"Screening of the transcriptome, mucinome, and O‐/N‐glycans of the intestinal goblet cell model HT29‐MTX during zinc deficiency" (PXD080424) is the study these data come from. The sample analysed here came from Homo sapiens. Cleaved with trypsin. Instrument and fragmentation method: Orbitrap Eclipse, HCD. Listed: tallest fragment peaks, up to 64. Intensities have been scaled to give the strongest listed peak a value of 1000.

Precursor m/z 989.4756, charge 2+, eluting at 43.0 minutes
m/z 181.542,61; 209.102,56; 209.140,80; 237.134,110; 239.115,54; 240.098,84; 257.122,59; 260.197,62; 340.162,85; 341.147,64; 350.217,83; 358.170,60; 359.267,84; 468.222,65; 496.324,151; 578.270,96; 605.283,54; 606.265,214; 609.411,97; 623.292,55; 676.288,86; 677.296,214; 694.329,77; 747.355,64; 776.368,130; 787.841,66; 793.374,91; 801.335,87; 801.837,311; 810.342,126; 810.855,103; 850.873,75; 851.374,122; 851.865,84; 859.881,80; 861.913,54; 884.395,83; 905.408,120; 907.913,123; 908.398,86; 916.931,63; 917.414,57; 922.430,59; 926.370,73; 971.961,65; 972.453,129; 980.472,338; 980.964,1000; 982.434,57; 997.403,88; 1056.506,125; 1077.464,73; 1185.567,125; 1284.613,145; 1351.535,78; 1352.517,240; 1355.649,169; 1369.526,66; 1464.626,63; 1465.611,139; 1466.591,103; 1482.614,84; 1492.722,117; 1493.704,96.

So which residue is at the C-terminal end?
It is lysine (K).

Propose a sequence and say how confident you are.
QQTQHAVEGDC[+57.0215]DIHVLK (prob. 99%)

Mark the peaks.
209.102 internal HA
209.140 internal HV-CO
237.134 internal HV
239.115 b2-H2O
240.098 b2-NH3
257.122 b2
260.197 y2
340.162 b3-H2O
341.147 b3-NH3
350.217 internal IHV
358.170 b3
359.267 y3
468.222 b4-H2O
496.324 y4
605.283 b5-H2O
606.265 b5-NH3
609.411 y5
623.292 b5
677.296 b6-NH3
694.329 b6
776.368 b7-NH3
801.335 b14-H2O^2
801.837 b14-NH3^2
810.342 b14^2
850.873 b15-H2O^2
851.374 b15-NH3^2
859.881 b15^2
905.408 b8-NH3
907.913 b16-NH3^2
916.931 y16-NH3^2
922.430 b8
980.472 precursor-H2O^2
980.964 precursor-NH3^2
1056.506 y9
1077.464 b10-NH3
1185.567 y10
1284.613 y11
1351.535 b12-H2O
1352.517 b12-NH3
1355.649 y12
1369.526 b12
1464.626 b13-H2O
1465.611 b13-NH3
1482.614 b13
1492.722 y13

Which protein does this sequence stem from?
Alpha-2-HS-glycoprotein (AHSG, P12763, Bos taurus), residues 104 to 120.

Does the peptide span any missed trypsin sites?
Count: 0.